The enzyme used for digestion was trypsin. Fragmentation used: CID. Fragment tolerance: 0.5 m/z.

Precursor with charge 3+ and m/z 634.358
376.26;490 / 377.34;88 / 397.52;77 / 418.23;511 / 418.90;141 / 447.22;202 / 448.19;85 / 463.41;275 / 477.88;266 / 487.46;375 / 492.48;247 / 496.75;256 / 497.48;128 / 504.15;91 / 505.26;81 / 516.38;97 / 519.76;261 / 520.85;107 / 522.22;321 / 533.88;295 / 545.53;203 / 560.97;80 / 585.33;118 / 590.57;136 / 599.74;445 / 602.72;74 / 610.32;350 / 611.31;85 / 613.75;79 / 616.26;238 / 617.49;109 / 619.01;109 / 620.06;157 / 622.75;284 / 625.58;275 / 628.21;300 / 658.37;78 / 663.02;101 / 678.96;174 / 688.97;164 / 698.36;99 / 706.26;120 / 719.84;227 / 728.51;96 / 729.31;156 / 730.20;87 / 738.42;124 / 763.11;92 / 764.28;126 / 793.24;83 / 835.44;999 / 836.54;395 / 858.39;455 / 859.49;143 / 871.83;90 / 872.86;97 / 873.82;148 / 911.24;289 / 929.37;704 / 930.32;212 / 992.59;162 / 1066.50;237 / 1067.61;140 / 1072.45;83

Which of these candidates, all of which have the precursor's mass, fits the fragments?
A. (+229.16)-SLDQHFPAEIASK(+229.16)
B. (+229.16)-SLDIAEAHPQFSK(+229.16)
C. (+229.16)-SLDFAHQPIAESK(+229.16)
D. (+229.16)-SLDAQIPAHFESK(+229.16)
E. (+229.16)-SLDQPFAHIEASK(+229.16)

Candidate B: (+229.16)-SLDIAEAHPQFSK(+229.16). Per candidate, the matched b and y ions number 9 for A, 19 for B, 10 for C, 8 for D and 11 for E.

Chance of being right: 99%
Assigned peaks: 376.26 -> y1, 463.41 -> y2, 610.32 -> y3, 738.42 -> y4, 835.44 -> y5, 418.23 -> y5++, 522.22 -> y7++, 622.75 -> y9++, 678.96 -> y10++, 658.37 -> b4, 729.31 -> b5, 858.39 -> b6, 929.37 -> b7, 1066.50 -> b8, 533.88 -> b8++, 719.84 -> b11++, 377.34 -> y1 isotope, 611.31 -> y3 isotope, 730.20 -> b5 isotope, 836.54 -> y5 isotope, 859.49 -> b6 isotope, 930.32 -> b7 isotope, 1067.61 -> b8 isotope